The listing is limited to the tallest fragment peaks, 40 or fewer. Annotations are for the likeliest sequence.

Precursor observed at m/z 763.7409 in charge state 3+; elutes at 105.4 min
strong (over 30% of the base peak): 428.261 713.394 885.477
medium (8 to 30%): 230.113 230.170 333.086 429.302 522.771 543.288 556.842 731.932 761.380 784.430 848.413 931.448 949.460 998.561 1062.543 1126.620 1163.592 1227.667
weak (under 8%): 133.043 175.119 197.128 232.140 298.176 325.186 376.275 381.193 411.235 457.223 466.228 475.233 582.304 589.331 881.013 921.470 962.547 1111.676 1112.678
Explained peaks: [(175.119, "y1 +R"), (232.140, "y2 +G"), (428.261, "y4 +PV"), (543.288, "y5 +D"), (713.394, "y7 +GL"), (784.430, "y8 +A"), (885.477, "y9 +T"), (998.561, "y10 +I"), (1126.620, "y11 +Q"), (1227.667, "y12 +T"), (429.302, "b2 +K[+229.1629]A"), (589.331, "b3 +C[+57.0215]"), (761.380, "b5 +GD"), (381.193, "b5^2"), (848.413, "b6 +S"), (949.460, "b7 +T"), (475.233, "b7^2"), (1062.543, "b8 +L"), (1163.592, "b9 +T"), (582.304, "b9^2"), (411.235, "y4-NH3"), (931.448, "b7-H2O"), (466.228, "b7-H2O^2"), (522.771, "b8-H2O^2"), (921.470, "a7"), (197.128, "internal-PV"), (230.113, "internal-TQ"), (333.086, "internal-C[+57.0215]GD"), (133.043, "imm C(cam)"), (230.170, "cleaved tag")]
Possible peptides: {"K[+229.1629]AC[+57.0215]GDSTLTQITAGLDPVGR": 0.98}
Modifications: a TMT 6/10/11-plex tag on K1 and carbamidomethylation on C3
Formula: C93[13C]4H166N27[15N]O33S
Intensity explained: 87%
Bonds covered: 15 of 19
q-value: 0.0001
Protein's organism: Felis catus

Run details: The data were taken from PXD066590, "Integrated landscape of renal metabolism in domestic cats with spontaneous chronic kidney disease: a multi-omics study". The origin of the sample is Felis catus. Sample details: material: kidney medulla. enzyme=trypsin. Instrument = Orbitrap Fusion Lumos.